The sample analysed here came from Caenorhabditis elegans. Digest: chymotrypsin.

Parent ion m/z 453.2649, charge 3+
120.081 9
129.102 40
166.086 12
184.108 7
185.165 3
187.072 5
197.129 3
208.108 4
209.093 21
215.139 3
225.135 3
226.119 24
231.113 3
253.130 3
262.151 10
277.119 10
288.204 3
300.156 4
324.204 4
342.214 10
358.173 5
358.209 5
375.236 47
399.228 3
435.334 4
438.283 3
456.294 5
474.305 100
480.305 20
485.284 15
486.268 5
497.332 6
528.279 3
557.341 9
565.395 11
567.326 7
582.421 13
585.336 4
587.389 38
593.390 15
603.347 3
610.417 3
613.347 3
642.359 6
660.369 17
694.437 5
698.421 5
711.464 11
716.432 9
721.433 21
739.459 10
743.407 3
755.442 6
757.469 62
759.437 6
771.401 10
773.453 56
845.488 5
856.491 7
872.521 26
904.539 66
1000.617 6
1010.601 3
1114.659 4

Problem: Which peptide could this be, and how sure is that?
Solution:
* DKNKVGEIVSRL, probability 99%

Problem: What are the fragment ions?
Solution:
y4: 474.305
y7: 773.453
y3: 375.236
y5: 587.389
y8: 872.521
b2-H2O: 226.119
internal NKV: 342.214
b7: 771.401
y6: 716.432
a5: 557.341
b5-H2O: 567.326
b6: 642.359
y9: 1000.617
y7-H2O: 755.442
b4: 486.268
b3: 358.173
y6-H2O: 698.421
y3-NH3: 358.209
internal GE: 187.072
y4-H2O: 456.294
b5: 585.336
y10: 1114.659
internal GEI: 300.156
a7: 743.407
y2: 288.204
internal VGEI: 399.228

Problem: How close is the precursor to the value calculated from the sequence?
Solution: Using the theoretical m/z of 453.2648, one obtains an error of +0.3 ppm.

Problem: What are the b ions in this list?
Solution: b3, b4, b5, b6 and b7.

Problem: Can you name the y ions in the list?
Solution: y2, y3, y4, y5, y6, y7, y8, y9 and y10.

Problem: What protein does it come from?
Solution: ABC transmembrane type-1 domain-containing protein (haf-3, O17895), residues 189 to 200.